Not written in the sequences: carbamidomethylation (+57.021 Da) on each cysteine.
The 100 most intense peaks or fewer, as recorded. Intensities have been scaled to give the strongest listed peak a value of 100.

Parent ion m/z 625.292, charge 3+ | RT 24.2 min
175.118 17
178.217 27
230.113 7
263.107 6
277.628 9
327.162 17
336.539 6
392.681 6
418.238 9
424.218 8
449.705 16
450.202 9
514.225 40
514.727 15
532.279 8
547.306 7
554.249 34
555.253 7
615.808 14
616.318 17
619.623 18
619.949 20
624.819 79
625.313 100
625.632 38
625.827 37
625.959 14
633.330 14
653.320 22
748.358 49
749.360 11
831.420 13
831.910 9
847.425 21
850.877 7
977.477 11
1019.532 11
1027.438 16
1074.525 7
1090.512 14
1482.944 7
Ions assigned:
| m/z | ion |
|---|---|
| 175.12 | y_1 |
| 418.24 | y_3 |
| 532.28 | y_4 |
| 633.33 | y_5 |
| 748.36 | y_6 |
| 847.43 | y_7 |
| 424.22 | y_7^2 |
| 1090.51 | y_9 |
| 554.25 | b_4 |
| 277.63 | b_4^2 |
| 653.32 | b_5 |
| 327.16 | b_5^2 |
| 392.68 | b_6^2 |
| 449.71 | b_7^2 |
| 1027.44 | b_8 |
| 514.23 | b_8^2 |
| 619.62 | prec-NH3^3 |
| 514.73 | b_8^2+i |
| 555.25 | b_4+i |
| 749.36 | y_6+i |
Candidates:
1) MREHVMNEVDTNKDR, 99%
Elemental formula: C74H124N26O27S2
Matched intensity: 44%
Bonds covered: 10 of 14
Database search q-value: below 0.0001
Source protein: Nucleobindin-2 (NUCB2, P80303)
Residues: 297-311
Neutral mass: 1872.854 Da
Order taken from the database: M1-H4, K13-D14

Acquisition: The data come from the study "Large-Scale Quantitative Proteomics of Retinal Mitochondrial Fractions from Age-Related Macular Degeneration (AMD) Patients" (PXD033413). The sample originates from Homo sapiens. Conditions of this sample: material: retinal pigment epithelium, organelle-enriched fraction; clinical group: early AMD (Minnesota Grading System stage 2). Protease for the digest: trypsin. The instrument in this experiment was Orbitrap Fusion Lumos.